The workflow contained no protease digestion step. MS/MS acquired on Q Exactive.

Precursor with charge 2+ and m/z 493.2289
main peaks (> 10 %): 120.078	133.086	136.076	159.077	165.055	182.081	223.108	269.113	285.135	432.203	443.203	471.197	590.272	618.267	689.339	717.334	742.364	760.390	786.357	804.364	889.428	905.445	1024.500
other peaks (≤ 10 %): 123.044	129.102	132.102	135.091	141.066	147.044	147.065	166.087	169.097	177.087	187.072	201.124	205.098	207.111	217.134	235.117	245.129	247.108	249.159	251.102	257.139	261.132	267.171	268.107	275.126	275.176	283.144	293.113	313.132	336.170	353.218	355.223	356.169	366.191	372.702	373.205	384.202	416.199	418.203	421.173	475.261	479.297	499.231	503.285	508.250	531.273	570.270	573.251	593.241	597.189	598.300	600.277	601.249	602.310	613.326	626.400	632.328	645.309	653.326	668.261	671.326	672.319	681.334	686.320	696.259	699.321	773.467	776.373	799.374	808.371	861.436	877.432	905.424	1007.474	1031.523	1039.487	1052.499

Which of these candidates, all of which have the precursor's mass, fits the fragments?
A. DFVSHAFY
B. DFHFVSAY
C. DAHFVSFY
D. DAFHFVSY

D. For the b and y ions, the match counts are 2 for A, 2 for B, 6 for C and 8 for D.

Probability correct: 98%
Peak assignments: y1 +Y 182.081; y2 +S 269.113; y6 799.374; b2 +DA 187.072; b4 +FH 471.197; b5 +F 618.267; b6 +V 717.334; b7 +S 804.364; y2-H2O 251.102; b6-H2O 699.321; b7-H2O 786.357; a2 159.077; a4 443.203; a5 590.272; a6 689.339; a7 776.373; internal FH-CO 257.139; internal FH 285.135; internal AFH 356.169; internal HFV 384.202; internal FHF 432.203; internal FHFV 531.273; Imm-F 120.078; Imm-Y 136.076